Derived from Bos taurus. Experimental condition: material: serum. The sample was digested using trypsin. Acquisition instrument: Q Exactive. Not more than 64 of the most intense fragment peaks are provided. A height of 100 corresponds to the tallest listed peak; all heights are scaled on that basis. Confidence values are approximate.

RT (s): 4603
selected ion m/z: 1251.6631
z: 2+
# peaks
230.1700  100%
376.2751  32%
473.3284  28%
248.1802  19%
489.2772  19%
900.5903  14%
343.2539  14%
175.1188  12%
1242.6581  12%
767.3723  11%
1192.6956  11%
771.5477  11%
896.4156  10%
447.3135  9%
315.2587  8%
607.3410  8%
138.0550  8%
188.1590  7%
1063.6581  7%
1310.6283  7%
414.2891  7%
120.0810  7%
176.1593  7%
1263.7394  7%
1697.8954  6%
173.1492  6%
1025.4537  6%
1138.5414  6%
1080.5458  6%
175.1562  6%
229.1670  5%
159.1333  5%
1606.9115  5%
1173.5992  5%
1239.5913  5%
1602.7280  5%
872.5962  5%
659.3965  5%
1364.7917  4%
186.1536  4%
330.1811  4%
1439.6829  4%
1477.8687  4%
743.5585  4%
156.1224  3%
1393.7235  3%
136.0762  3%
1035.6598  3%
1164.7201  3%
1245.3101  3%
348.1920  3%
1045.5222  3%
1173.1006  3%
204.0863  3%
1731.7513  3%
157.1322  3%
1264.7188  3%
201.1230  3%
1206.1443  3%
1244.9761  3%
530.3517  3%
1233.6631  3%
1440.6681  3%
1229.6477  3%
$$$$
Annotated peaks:
| m/z | ion |
|---|---|
| 376.2751 | y1 |
| 447.3135 | y2 |
| 607.3410 | y3 |
| 767.3723 | y4 |
| 896.4156 | y5 |
| 1025.4537 | y6 |
| 1138.5414 | y7 |
| 1239.5913 | y8 |
| 1310.6283 | y9 |
| 1439.6829 | y10 |
| 1602.7280 | y11 |
| 1731.7513 | y12 |
| 1080.5458 | y14++ |
| 343.2539 | b1 |
| 414.2891 | b2 |
| 771.5477 | b3 |
| 900.5903 | b4 |
| 1063.6581 | b5 |
| 1192.6956 | b6 |
| 1263.7394 | b7 |
| 1364.7917 | b8 |
| 1477.8687 | b9 |
| 1606.9115 | b10 |
| 315.2587 | a1 |
| 743.5585 | a3 |
| 872.5962 | a4 |
| 1035.6598 | a5 |
| 1242.6581 | precursor-H2O++ |
| 136.0762 | immonium Y |
| 230.1700 | tag ion |
Top hit: (+229.16)-LAK(+229.16)EYEATLEEC(+57.02)C(+57.02)AK(+229.16)
How sure: 99%
Formula: C100[13C]12H183N22[15N]3O34S2
Theoretical neutral mass: 2501.3114 Da
Precursor error: +0.1 ppm
Matched intensity: 62%
Backbone bonds with an ion: 14 of 14
Measured neutral mass: 2501.312 Da
Order taken from the database: none